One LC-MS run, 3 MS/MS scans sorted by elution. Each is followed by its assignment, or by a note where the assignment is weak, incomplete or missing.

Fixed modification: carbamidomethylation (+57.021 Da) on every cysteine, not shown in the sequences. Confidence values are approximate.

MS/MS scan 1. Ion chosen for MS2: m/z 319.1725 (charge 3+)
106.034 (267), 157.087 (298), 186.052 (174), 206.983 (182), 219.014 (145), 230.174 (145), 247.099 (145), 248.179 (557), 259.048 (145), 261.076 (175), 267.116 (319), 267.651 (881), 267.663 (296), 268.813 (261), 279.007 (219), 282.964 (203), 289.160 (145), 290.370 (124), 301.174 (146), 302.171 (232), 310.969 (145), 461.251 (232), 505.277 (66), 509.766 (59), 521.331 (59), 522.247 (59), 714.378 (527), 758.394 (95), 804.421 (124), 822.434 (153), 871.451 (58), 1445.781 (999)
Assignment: not identified

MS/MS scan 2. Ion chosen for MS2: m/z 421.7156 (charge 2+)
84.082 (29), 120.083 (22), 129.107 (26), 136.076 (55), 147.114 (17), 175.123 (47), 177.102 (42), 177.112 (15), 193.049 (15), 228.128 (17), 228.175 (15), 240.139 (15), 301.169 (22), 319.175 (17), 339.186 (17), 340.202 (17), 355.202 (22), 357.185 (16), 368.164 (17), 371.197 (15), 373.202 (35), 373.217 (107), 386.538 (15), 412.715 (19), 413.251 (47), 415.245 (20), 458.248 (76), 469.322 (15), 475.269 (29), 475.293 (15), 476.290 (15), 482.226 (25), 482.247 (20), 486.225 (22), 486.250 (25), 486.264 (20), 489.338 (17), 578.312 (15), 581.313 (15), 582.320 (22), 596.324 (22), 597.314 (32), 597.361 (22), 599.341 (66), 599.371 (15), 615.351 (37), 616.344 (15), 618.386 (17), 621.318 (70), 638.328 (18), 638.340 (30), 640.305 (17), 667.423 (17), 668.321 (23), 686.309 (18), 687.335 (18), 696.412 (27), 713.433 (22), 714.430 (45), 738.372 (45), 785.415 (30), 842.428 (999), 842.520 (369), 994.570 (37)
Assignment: GFYSGRR, probability 0.75; alternatively other, probability 0.25
Peaks accounted for: [(120.083, "imm. F"), (136.076, "imm. Y"), (175.123, "y1"), (177.102, "a2"), (368.164, "b3"), (412.715, "precursor-H2O++"), (458.248, "y4-NH3"), (475.269, "y4"), (621.318, "y5-NH3"), (638.340, "y5"), (668.321, "b6"), (785.415, "y6"), (842.428, "precursor")]

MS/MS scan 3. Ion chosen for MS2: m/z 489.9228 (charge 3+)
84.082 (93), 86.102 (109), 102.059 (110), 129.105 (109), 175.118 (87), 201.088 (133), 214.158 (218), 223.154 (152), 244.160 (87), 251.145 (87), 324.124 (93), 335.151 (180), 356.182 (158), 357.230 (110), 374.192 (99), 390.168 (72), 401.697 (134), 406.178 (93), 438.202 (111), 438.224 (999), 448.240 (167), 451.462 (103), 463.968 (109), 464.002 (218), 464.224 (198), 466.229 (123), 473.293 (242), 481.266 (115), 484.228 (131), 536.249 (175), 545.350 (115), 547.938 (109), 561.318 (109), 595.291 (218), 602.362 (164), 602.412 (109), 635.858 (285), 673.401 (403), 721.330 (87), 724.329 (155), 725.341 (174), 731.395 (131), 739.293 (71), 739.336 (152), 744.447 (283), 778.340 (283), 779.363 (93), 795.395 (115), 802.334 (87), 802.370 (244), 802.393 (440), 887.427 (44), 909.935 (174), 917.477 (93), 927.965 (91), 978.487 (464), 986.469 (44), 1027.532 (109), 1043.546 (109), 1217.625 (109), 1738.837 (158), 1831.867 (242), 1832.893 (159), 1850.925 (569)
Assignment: no peptide assigned

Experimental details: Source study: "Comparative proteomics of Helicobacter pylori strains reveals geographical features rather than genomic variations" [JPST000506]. Sample conditions: organism: Helicobacter pylori. Proteins were proteolysed with trypsin.